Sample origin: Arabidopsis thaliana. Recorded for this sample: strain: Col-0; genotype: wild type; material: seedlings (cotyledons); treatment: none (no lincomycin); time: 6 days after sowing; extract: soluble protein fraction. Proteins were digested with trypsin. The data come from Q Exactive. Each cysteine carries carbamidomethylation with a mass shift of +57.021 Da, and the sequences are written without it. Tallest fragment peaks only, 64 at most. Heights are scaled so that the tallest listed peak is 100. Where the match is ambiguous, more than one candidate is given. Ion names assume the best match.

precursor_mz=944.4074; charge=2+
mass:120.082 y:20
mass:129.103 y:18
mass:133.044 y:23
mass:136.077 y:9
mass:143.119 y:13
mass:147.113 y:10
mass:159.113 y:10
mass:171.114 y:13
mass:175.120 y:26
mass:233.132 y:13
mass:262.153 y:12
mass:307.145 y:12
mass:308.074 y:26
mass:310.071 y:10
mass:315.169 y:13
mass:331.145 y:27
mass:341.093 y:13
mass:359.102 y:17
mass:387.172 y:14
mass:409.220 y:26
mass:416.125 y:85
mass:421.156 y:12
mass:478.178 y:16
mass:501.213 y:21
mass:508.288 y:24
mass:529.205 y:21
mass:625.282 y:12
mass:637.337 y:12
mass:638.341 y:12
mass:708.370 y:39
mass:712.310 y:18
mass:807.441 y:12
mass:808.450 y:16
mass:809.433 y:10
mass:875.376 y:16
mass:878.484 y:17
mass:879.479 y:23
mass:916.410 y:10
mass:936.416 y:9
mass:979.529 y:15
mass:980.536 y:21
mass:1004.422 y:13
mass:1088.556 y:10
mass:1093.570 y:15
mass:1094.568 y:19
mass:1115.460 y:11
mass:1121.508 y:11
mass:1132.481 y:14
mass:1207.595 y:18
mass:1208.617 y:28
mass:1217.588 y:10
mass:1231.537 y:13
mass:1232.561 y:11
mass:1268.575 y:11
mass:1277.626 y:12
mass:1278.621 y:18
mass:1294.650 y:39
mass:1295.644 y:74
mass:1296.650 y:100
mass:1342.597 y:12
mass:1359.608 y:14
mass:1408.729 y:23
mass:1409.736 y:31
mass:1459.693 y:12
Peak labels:
mz,ion
147.113,y1 +K
307.145,y2 +C
625.282,y5 +GNF
712.310,y6 +S
875.376,y7 +Y
1004.422,y8 +E
1132.481,y9 +Q
1231.537,y10 +V
1359.608,y11 +Q
359.102,b3 +CSQ(-17.03)
416.125,b4 +G
529.205,b5 +I
129.103,y1-H2O
1115.460,y9-NH3
1342.597,y11-NH3
341.093,b3-H2O
133.044,a1
501.213,a5
120.082,F immonium
136.077,Y immonium
Shortlist: {"CSQ(-17.03)GIQVQEYSGNFCK": "75%"}